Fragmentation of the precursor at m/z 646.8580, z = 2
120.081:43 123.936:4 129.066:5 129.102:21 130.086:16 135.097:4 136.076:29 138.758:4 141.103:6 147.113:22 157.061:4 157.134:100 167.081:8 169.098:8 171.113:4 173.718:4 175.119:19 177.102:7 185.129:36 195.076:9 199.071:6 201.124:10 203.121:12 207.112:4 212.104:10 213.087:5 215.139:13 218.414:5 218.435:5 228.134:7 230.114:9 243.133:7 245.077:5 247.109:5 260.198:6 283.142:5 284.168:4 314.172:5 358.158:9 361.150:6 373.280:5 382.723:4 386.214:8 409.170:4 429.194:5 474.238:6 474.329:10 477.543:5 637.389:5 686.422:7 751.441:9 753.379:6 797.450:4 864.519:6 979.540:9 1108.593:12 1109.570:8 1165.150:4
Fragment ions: {"y1-H2O": 129.102, "y1-NH3": 130.086, "imm Y": 136.076, "y1": 147.113, "a2": 157.134, "b2": 185.129, "internal TL": 215.139, "internal LN": 228.134, "internal LE": 243.133, "internal ED": 245.077, "y2": 260.198, "b3": 314.172, "y3": 373.280, "b4": 429.194, "y4": 474.329, "y5": 637.389, "y6": 751.441, "y7": 864.519, "y8": 979.540, "y9": 1108.593}
Best hit: ALEDLNYTLIK
Assignment confidence: confident, 99%
Precursor mass error: -0.7 ppm | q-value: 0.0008 | From protein: Polyadenylate-binding protein, cytoplasmic and nuclear (pab1, Q4WK03) | Protein positions: 109-119 | Measured neutral mass: 1291.701 Da

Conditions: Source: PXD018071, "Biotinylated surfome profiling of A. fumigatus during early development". Biological source: Aspergillus fumigatus CEA10. Experimental condition: strain: CEA10; extract: SDS buffer extract. Digest: trypsin. Spectrometer: Q Exactive HF.